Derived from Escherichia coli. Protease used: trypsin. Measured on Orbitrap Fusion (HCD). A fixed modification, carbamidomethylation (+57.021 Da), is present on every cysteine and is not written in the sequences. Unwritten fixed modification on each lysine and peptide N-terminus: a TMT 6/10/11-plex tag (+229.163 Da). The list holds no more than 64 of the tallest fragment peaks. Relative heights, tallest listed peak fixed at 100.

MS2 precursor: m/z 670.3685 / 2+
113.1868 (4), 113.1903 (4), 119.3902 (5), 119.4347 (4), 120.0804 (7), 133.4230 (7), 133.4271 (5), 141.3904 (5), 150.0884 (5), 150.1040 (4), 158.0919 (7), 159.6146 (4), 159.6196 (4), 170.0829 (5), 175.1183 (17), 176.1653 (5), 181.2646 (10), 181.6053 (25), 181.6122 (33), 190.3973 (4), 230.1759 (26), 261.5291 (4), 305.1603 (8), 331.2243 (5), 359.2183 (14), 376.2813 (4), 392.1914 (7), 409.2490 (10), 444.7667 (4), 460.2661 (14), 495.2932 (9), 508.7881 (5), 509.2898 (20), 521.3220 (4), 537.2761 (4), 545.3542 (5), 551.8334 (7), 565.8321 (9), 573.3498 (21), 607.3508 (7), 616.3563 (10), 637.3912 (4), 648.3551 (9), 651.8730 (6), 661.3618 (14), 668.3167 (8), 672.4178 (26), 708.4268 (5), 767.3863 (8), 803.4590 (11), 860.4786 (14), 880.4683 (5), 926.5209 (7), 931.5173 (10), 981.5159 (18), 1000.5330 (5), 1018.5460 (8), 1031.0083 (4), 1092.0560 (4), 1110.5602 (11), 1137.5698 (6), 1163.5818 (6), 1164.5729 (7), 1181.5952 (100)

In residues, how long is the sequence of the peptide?
10 amino acid residues.

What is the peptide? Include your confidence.
ETIVMGASFR, near certain, 99%

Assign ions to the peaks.
672.4178 → b4
573.3498 → b3
981.5159 → y9
175.1183 → y1
359.2183 → b1
661.3618 → p-18^2
460.2661 → b2
860.4786 → b6
803.4590 → b5
931.5173 → b7
767.3863 → y7
305.1603 → y2-17
1018.5460 → b8
668.3167 → y6
120.0804 → F immonium
392.1914 → y3-17
158.0919 → y1-17
331.2243 → a1
880.4683 → y8
545.3542 → a3
1000.5330 → b8-18
537.2761 → y5

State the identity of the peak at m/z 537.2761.
m/z: 537.2761 | Ion: y5 | Description: the last 5 residues (GASFR), charge 1+

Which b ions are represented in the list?
b1, b2, b3, b4, b5, b6, b7 and b8.